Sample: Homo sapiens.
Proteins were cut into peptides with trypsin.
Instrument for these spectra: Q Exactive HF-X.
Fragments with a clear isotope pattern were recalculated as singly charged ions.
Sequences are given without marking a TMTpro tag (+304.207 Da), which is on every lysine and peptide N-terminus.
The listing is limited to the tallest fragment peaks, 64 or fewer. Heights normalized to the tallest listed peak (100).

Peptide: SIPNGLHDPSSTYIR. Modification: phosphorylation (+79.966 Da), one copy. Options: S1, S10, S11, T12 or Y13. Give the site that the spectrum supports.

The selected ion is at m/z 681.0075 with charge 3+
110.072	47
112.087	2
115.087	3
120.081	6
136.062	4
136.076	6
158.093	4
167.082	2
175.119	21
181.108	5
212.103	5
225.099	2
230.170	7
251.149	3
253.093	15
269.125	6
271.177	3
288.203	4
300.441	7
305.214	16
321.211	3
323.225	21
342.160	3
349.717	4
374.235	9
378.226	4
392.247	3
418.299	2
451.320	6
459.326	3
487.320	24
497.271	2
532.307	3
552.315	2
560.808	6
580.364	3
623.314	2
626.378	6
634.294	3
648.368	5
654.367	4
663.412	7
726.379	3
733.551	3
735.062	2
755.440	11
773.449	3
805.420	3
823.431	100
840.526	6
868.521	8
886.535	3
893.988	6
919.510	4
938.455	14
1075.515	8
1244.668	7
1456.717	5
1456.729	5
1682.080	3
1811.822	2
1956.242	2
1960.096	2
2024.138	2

S1 fits y7 at 823.431, y8 at 938.455 and y9 at 1075.515; the alternative, S10, fails to. y7 at 823.431, y8 at 938.455 and y9 at 1075.515 can be matched with the modification on S1, but not with it on S11. S1 accounts for y7 at 823.431, y8 at 938.455 and y9 at 1075.515, which T12 cannot do. The modified residue is S1: S[+79.9663]IPNGLHDPSSTYIR.

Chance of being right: 0.99
Annotation: 175.119 [y1], 288.203 [y2], 552.315 [y4], 726.379 [y6], 823.431 [y7], 938.455 [y8], 1075.515 [y9], 623.314 [y11^2], 1456.717 [y13], 158.093 [y1-NH3], 271.177 [y2-NH3], 805.420 [y7-H2O], 487.320 [b2-H3PO4], 755.440 [b5-H3PO4], 868.521 [b6-H3PO4], 560.808 [b8-H3PO4^2], 212.103 [int. PN], 225.099 [int. HD-CO], 251.149 [int. LH], 253.093 [int. HD], 269.125 [int. PNG], 634.294 [int. PNGLHD], 110.072 [immonium H], 112.087 [immonium R-NH3], 136.076 [immonium Y], 305.214 [whole tag]